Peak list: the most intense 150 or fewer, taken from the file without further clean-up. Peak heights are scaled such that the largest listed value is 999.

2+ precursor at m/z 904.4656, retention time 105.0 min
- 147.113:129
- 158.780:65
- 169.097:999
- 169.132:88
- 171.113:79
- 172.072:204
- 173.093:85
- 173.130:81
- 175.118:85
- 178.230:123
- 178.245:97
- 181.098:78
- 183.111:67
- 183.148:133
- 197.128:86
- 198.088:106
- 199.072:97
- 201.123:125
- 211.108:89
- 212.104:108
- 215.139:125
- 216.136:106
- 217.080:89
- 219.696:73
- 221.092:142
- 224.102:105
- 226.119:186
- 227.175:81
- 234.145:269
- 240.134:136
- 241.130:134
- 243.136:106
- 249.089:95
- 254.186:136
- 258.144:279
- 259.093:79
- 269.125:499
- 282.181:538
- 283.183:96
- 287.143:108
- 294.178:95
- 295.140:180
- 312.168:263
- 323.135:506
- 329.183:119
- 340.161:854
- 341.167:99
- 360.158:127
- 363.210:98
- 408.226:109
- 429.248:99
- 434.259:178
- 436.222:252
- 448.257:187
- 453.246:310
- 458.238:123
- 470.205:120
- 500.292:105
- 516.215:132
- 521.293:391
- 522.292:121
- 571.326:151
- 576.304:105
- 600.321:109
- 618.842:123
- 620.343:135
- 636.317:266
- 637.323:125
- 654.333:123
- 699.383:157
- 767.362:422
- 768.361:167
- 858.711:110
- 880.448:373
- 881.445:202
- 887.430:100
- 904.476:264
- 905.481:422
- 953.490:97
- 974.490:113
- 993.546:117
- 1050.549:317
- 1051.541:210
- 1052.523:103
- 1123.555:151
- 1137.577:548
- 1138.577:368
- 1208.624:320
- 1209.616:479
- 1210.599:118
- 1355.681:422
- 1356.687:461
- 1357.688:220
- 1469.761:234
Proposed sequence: GNPAIFASGIIMDSSISK [high, 99%]
Precursor error: -1.1 ppm; Share of listed intensity explained: 64%; Bonds covered: 14 of 17; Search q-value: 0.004; From protein: Syntaxin-1A (Stx1a, O35526); Order not shown by the fragments: G1-N2, G9-I10, S15-I16
Peak identities: PA internal 169.097, b4 340.161, y11 1137.577, PAI internal 282.181, b4-NH3 323.135, b3 269.125, y13 M+1 1356.687, y7 767.362, y13 1355.681, y5 521.293, y8 880.448, y11 M+1 1138.577, y12 1208.624, y10 1050.549, b5 453.246, SGI internal 258.144, y2 234.145, y6 636.317, a4 312.168, b5-NH3 436.222, y13 M+2 1357.688, b2 172.072, y8 M+1 881.445, y4 434.259, y7 M+1 768.361, SGI-H2O internal 240.134, a3 241.130, y1 147.113, IMD internal 360.158, SI internal 201.123, y6 M+1 637.323, b7-NH3 654.333, y5 M+1 522.292, ASGI internal 329.183, b6 600.321, NP internal 212.104, y2-H2O 216.136, PAIF internal 429.248, b4 M+1 341.167, PAI internal M+1 283.183, SI-CO internal 173.130, II internal 227.175, GI internal 171.113, SI-H2O internal 183.111

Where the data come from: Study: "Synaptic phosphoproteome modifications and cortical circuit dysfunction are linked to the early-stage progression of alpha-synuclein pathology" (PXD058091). The sample is from Mus musculus. The sample: strain: C57; material: sensorimotor cortex homogenate; treatment: alpha-synuclein preformed fibrils; time: 3 months post-injection; extract: phosphopeptide enrichment (PolyMAC). Proteolytic enzyme: trypsin. Precursors were fragmented using HCD; instrument: Orbitrap Fusion Lumos.